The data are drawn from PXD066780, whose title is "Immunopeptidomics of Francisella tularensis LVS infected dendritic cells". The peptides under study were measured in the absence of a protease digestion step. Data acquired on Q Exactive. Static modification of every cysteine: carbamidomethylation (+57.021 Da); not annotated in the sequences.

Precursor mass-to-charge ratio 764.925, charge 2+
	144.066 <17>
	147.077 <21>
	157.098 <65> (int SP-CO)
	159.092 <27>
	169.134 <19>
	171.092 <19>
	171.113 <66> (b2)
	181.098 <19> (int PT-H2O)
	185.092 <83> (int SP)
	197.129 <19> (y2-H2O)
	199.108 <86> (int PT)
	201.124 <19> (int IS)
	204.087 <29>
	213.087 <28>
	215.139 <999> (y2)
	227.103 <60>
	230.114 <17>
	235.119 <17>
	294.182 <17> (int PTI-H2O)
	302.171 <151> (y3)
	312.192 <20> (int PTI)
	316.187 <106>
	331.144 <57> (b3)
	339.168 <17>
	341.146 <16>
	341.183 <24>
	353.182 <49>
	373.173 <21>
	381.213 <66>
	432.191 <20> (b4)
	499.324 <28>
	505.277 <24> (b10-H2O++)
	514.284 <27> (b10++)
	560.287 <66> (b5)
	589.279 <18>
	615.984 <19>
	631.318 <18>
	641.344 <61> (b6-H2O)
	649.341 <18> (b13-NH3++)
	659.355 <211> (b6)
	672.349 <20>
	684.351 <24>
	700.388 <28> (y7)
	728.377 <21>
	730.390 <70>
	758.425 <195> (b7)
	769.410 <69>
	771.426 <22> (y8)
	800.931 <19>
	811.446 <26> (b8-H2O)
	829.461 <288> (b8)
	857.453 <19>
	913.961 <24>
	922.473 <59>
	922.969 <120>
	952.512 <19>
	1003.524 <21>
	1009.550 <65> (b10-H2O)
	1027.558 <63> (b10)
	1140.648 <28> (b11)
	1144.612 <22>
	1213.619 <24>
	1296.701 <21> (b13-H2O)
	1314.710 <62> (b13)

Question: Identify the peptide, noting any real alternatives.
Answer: VACTKVVAPTISSPV
Conf.: 0.99
Next best: none found

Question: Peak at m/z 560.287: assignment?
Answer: mz=560.287; ion=b5; description=the first 5 residues (VACTK), charge 1+

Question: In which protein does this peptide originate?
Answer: Talin-1 (Tln1, P26039, Mus musculus), residues 717 to 731.

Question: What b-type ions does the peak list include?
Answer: b2, b3, b4, b5, b6, b7, b8, b10, b11 and b13.